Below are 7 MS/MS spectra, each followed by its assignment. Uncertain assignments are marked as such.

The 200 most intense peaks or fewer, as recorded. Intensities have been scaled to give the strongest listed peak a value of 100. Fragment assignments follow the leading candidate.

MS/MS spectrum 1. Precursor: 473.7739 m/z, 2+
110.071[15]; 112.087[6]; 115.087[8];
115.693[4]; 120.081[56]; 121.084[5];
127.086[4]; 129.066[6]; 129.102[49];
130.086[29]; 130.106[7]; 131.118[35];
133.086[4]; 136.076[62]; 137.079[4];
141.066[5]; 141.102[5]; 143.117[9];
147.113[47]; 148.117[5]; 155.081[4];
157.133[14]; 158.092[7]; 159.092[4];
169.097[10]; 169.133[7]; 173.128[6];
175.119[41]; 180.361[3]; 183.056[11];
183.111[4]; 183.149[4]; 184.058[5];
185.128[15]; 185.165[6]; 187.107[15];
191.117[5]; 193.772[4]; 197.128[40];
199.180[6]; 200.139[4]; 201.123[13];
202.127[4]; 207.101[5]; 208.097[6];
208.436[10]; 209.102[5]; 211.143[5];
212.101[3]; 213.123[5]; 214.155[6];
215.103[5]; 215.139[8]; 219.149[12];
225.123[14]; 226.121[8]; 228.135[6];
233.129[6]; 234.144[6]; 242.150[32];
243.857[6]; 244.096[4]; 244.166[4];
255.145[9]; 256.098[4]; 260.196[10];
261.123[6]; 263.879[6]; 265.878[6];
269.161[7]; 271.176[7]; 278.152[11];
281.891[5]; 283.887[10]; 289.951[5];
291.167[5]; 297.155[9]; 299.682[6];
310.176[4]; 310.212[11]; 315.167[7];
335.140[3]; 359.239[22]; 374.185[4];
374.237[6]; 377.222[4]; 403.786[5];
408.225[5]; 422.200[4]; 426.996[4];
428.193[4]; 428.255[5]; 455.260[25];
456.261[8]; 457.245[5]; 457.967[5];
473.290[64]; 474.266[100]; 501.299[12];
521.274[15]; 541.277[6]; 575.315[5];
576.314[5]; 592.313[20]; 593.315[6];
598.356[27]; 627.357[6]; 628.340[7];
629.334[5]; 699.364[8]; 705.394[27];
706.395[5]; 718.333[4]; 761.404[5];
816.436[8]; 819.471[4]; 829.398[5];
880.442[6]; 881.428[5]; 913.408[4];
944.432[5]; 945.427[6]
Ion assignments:
147.113 y1 +K
278.152 y2 +M
377.222 y3 +V
521.274 y5 +GS
592.313 y6 +A
705.394 y7 +I
242.150 b2 +LQ
129.102 y1-H2O
130.086 y1-NH3
261.123 y2-NH3
816.436 y8-NH3
408.225 y8-H2O++
225.123 b2-NH3
214.155 a2
315.167 int(AGSV)
130.106 y1-H2O 13C
148.117 y1 13C
593.315 y6 13C
706.395 y7 13C
Best hit: LQIAGSVMK
Est. probability: 90%

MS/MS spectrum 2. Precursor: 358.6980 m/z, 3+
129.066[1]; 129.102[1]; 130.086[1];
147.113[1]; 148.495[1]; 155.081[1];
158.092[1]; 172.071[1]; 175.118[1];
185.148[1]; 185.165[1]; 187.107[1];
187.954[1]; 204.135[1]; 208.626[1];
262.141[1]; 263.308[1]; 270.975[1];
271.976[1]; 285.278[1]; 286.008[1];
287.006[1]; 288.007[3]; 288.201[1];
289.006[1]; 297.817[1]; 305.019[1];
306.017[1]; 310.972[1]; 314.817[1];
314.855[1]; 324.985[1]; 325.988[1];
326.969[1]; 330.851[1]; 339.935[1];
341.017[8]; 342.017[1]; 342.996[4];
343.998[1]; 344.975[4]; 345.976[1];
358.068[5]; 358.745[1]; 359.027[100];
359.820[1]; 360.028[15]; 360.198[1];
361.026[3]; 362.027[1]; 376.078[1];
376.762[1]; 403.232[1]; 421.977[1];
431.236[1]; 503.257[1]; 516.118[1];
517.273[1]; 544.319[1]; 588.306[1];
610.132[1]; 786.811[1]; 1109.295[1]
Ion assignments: none made
Best hit: not identified

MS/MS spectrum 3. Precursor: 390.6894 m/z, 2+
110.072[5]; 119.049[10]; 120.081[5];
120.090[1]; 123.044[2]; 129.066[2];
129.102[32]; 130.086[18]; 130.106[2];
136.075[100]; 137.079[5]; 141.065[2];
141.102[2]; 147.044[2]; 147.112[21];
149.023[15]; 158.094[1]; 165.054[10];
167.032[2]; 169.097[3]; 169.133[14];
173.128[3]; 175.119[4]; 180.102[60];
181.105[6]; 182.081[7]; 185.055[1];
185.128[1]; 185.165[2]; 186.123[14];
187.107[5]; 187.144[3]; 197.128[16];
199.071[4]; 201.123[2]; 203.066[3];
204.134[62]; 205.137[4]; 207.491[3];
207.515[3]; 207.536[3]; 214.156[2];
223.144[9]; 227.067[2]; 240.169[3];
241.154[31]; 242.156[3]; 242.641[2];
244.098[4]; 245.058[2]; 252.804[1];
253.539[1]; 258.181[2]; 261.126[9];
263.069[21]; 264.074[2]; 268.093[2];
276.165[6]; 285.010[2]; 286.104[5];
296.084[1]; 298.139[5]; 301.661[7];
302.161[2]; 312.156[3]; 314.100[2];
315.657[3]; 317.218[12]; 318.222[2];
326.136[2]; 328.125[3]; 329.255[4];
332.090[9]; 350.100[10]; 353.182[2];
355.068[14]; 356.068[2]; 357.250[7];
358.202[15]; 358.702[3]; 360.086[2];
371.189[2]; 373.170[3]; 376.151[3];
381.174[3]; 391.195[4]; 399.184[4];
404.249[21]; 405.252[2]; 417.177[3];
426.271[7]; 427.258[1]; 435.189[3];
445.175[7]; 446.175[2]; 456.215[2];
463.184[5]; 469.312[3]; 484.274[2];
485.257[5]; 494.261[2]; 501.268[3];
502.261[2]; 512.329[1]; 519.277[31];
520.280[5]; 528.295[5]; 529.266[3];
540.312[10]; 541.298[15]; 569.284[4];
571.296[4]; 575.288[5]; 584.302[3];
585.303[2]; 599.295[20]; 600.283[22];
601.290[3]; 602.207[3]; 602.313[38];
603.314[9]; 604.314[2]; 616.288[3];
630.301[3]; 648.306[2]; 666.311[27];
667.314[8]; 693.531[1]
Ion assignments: none made
Best hit: no reliable match

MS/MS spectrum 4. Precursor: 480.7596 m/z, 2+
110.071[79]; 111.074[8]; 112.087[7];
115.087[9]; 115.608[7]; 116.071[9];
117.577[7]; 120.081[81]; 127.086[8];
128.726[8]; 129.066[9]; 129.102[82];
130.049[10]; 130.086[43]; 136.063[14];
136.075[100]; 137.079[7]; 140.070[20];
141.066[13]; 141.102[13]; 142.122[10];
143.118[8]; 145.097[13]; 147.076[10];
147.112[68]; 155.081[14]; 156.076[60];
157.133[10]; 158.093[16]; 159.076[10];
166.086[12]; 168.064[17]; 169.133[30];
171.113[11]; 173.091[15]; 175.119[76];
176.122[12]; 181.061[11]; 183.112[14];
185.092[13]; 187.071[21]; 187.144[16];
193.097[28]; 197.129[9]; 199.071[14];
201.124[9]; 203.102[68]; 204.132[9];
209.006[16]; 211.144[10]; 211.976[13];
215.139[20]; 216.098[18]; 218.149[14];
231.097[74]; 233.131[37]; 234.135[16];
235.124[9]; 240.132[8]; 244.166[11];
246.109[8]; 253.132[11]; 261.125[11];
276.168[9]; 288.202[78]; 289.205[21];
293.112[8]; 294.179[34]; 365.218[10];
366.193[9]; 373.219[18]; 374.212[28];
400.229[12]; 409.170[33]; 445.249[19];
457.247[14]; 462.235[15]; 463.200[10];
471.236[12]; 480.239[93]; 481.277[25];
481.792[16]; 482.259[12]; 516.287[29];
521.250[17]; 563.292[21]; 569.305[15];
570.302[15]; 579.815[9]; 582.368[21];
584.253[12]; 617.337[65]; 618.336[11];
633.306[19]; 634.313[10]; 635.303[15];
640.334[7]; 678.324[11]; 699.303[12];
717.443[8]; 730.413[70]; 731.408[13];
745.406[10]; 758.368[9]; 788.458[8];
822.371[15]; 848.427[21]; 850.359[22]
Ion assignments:
175.119 y1 +R
374.212 y3 +AQ
445.249 y4 +A
516.287 y5 +A
617.337 y6 +T
730.413 y7 +L
231.097 b2 +TE
158.093 y1-NH3
640.334 b7-H2O
203.102 a2
112.087 R-NH3 immonium
176.122 y1 13C
618.336 y6 13C
Best hit: TELTAAAQR
Est. probability: 95%

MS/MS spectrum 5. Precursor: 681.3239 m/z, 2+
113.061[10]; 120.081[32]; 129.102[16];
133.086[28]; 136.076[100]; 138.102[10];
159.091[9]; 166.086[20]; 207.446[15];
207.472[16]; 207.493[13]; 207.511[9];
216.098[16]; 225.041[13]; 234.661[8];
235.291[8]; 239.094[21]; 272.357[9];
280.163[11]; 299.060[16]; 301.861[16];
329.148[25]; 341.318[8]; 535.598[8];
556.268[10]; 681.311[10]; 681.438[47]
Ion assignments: none made
Best hit: unassigned

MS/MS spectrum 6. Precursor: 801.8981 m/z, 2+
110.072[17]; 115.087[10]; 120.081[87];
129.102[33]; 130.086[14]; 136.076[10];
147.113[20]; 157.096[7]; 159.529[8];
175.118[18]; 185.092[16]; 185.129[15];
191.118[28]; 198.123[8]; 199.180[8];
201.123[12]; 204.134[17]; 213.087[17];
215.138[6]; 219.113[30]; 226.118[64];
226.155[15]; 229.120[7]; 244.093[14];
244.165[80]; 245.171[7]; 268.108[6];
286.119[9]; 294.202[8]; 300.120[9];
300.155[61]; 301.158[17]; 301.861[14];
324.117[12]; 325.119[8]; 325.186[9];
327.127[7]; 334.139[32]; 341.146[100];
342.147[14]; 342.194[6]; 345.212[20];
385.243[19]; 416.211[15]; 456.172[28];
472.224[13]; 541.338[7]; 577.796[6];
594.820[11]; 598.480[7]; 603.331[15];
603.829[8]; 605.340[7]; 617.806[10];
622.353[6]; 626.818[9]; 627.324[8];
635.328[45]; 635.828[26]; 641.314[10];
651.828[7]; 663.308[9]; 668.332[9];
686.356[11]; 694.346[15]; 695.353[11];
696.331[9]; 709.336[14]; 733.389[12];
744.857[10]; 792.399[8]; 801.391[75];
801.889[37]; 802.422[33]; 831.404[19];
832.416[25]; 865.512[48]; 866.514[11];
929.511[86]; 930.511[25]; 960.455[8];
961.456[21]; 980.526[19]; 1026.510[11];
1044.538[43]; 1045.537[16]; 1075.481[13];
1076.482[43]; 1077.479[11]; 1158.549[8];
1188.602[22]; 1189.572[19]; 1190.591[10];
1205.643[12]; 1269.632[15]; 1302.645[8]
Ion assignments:
147.113 y1 +K
244.165 y2 +P
345.212 y3 +T
733.389 y6 +QM(ox)L
929.511 y8 +PV
1044.538 y9 +D
635.328 y11++ +PQ
219.113 b2 +FA
334.139 b3 +D
129.102 y1-H2O
130.086 y1-NH3
226.155 y2-H2O
541.338 y5-CH4SO
865.512 y8-CH4SO
577.796 y10-H2O++
1205.643 y11-CH4SO
603.331 y11-CH4SO++
626.818 y11-NH3++
191.118 a2
801.889 prec++
325.186 int(PVQ)
341.146 int(DPQ)
456.172 int(DPQD)
472.224 int(PVQM(ox))
686.356 int(PVQM(ox)LT)
120.081 F immonium
245.171 y2 13C
342.147 int(DPQ) 13C
603.829 y11-CH4SO++ 13C
627.324 y11-NH3++ 13C
635.828 y11++ 13C
866.514 y8-CH4SO 13C
930.511 y8 13C
1045.537 y9 13C
Best hit: FADPQDPVQM(ox)LTPK
Est. probability: 99%

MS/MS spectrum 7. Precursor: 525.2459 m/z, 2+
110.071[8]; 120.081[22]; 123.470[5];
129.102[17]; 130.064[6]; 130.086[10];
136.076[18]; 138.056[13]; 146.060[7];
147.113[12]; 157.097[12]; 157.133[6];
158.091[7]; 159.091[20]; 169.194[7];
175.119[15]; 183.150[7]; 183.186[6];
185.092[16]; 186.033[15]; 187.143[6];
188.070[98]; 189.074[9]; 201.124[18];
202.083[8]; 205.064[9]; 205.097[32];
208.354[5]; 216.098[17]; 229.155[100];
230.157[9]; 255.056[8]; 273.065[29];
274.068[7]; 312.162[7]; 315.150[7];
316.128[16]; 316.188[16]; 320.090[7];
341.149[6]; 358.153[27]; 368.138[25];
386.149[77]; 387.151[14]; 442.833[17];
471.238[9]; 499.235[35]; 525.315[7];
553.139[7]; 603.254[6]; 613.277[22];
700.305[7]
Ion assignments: none made
Best hit: no confident match

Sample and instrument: Proteins were proteolysed with trypsin. Instrument: Q Exactive (fragmentation by HCD).